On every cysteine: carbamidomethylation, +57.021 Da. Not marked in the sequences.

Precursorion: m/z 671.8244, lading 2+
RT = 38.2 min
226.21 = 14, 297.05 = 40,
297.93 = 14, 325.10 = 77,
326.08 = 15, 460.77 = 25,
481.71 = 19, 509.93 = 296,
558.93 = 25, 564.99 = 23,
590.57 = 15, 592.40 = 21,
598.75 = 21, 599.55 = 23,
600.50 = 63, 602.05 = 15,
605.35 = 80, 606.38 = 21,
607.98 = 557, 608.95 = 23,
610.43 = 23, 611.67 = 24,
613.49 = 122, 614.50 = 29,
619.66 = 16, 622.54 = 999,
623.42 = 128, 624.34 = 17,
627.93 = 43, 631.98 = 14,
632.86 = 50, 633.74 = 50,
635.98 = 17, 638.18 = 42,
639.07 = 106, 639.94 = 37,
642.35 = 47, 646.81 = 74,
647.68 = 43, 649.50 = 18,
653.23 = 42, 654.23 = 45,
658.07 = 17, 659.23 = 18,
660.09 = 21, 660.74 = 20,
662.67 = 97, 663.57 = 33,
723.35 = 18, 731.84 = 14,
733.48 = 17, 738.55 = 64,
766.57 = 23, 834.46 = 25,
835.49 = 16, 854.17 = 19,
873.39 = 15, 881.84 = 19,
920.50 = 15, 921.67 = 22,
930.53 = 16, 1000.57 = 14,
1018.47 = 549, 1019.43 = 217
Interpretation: GAPVPSTGAPPS(ph)PK (confidence 99%)
Calculated monoisotopic mass: 1341.6330 Da; Matched intensity: 66%; Bonds covered: 5 of 13; Protein match: Nascent polypeptide-associated complex subunit alpha, muscle-specific form (Naca, P70670); Taxon: Mus musculus
Explained peaks: {"325.10": "b4", "509.93": "y10++", "558.93": "y12-H3PO4++", "592.40": "b7-H2O", "605.35": "y5", "606.38": "y5 13C", "607.98": "y12++", "610.43": "b7", "622.54": "precursor-H3PO4++", "662.67": "precursor-H2O++", "738.55": "b9", "834.46": "y8", "920.50": "y10-H3PO4", "1018.47": "y10", "1019.43": "y10 13C"}

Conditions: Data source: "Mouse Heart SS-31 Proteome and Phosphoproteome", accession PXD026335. Origin (species): Mus musculus. The study asks how aging changes the heart proteome and phosphoproteome in mice, and whether the mitochondria-targeted peptide elamipretide (SS-31) reverses these changes. Hearts from young mice, old mice, and old mice treated with elamipretide for 8 weeks were analysed by label-free shotgun proteomics. Sample conditions: material: heart; extract: phosphopeptide enrichment (Fe-IMAC); method: LTQ Orbitrap Velos, CID ion trap MS/MS. The enzyme used for digestion was trypsin. The spectra were recorded with CID fragmentation. MS2 resolution: low (0.5 m/z tolerance).